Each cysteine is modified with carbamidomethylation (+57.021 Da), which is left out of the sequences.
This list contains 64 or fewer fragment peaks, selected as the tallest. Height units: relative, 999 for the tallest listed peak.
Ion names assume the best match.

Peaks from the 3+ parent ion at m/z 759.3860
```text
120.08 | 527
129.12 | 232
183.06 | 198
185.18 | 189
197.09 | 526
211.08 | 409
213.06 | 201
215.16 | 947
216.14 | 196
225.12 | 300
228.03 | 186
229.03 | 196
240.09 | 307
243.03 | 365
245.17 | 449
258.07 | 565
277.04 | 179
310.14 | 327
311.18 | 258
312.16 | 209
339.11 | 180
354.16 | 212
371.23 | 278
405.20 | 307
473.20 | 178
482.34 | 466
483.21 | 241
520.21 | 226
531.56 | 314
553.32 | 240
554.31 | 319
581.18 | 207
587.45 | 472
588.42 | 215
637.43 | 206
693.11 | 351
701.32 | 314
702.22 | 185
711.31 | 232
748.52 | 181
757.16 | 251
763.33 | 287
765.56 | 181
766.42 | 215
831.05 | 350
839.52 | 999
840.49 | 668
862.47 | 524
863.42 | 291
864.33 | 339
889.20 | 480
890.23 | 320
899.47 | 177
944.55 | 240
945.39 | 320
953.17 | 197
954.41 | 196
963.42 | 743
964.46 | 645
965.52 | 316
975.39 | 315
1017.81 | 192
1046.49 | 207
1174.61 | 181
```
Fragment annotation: 120.08 imm. F, 215.16 a2, 243.03 b2, 354.16 b3-H2O, 520.21 y4, 581.18 b5-H2O or y10^2+, 637.43 y11^2+, 701.32 y12^2+, 748.52 b13-H2O^2+, 763.33 y6, 839.52 y14^2+, 862.47 y7, 863.42 y7 M+1, 889.20 y15^2+, 953.17 y16^2+, 975.39 y8, 1017.81 y17^2+, 1046.49 y9
Peptide matches:
1) ELEQVFEQINAIVENHNNK[Label:13C(6)15N(2)] - 0.99
Theoretical neutral mass: 2275.1324 Da; Error: +1.6 ppm; Share of listed intensity explained: 32%; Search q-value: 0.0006; From protein: Probable intramembrane protease YKL100C (YKL100C, P34248); Protein positions: 35-53; Taxon: Saccharomyces cerevisiae; Precursor neutral mass: 2275.136 Da

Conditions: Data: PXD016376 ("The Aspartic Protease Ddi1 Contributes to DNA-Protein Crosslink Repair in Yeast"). The analysed material came from Saccharomyces cerevisiae. The sample: material: chromatin fraction. enzyme=trypsin. Spectra were acquired by HCD fragmentation; the instrument was Orbitrap Fusion. Fragment m/z values are accurate only to about 0.5.